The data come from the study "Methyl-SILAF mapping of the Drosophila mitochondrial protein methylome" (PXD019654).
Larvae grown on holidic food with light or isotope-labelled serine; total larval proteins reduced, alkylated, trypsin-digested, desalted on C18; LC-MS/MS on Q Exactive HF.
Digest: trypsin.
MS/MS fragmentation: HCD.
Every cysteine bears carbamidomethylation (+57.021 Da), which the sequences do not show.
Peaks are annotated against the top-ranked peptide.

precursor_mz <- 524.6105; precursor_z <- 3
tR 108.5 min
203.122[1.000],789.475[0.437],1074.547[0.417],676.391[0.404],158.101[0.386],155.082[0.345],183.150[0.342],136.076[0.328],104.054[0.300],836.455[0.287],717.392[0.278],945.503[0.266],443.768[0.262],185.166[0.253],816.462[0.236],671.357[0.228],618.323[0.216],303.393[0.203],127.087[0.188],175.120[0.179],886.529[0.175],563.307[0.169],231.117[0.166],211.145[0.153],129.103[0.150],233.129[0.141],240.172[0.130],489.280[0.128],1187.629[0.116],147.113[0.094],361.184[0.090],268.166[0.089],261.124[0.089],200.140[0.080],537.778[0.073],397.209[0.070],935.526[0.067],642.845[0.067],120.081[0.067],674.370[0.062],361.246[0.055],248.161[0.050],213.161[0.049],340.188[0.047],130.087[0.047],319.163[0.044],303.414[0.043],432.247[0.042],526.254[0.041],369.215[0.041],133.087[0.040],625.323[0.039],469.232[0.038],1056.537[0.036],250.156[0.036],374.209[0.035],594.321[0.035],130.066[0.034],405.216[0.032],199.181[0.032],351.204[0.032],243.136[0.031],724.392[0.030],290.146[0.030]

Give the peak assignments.
  175.120 y1
  290.146 y2
  361.184 y3
  489.280 y4
  618.323 y5
  717.392 y6
  816.462 y7
  945.503 y8
  1074.547 y9
  537.778 y9^2
  1187.629 y10
  594.321 y10^2
  642.845 y11^2
  671.357 y12^2
  231.117 b2
  1056.537 y9-18
  203.122 a2
  268.166 int GPI
  340.188 int PIE
  397.209 int GPIE
  469.232 int PIEE
  104.054 imm(M)

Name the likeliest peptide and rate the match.
MVGPIEEVVEKADR
Confidence: firm, 99%

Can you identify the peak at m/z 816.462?
The ion at m/z 816.462 is y7, corresponding to the last 7 residues (VVEKADR), charge 1+.

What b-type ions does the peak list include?
b2.